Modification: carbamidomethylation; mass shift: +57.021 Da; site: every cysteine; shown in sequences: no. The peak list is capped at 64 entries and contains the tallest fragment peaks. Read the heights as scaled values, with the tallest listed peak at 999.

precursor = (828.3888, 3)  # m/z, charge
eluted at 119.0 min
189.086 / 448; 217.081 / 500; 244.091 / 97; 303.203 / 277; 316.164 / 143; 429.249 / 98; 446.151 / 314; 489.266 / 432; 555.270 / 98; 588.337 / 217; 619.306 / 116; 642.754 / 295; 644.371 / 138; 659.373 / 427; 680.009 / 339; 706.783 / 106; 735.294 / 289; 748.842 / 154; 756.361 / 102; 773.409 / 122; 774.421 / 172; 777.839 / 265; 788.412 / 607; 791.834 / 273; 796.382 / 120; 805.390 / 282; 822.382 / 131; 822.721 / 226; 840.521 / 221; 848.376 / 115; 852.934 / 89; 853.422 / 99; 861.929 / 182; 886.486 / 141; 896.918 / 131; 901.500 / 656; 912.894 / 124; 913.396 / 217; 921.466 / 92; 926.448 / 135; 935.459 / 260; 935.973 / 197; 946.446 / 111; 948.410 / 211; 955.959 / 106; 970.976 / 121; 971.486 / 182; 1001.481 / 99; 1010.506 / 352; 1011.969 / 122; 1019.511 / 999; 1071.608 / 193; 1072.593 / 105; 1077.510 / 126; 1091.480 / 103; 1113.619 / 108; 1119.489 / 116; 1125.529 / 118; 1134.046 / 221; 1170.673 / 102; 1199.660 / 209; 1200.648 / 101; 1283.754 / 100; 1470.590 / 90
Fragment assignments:
ion	m/z
y3	303.203
y5	489.266
y6	588.337
y7	659.373
y8	788.412
y9	901.500
y11	1071.608
y13	1199.660
y16^2	748.842
y17^2	805.390
y18^2	861.929
y19^2	935.459
y20^2	970.976
y21^2	1019.511
y23^2	1134.046
y23^3	756.361
b2	217.081
b4	446.151
y17-18^2	796.382
y18-18^2	852.934
y18-17^2	853.422
y19-18^2	926.448
y21-18^2	1010.506
y23-17^2	1125.529
a2	189.086
prec-18^3	822.382
prec-17^3	822.721
internal-EN	244.091
internal-PAF	316.164
internal-PAFI	429.249
y20^2+i	971.486
Peptide call: SENDPAFILGSDGAGIIEAVGEGVK, carrying a calcium ion in place of two protons (+37.947 Da) at an undetermined site
Assignment confidence: highly likely
Taxon: Bacillus atrophaeus
Observed mass: 2482.145 Da

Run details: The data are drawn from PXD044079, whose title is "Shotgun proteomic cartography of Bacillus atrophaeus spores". The sample under study is from Bacillus atrophaeus ATCC 9372. Conditions of this sample: strain: ATCC 9372; material: spores; extract: SDS-PAGE single band, trypsin digest. Cleaved with trypsin. Instrument for these spectra: Q Exactive HF.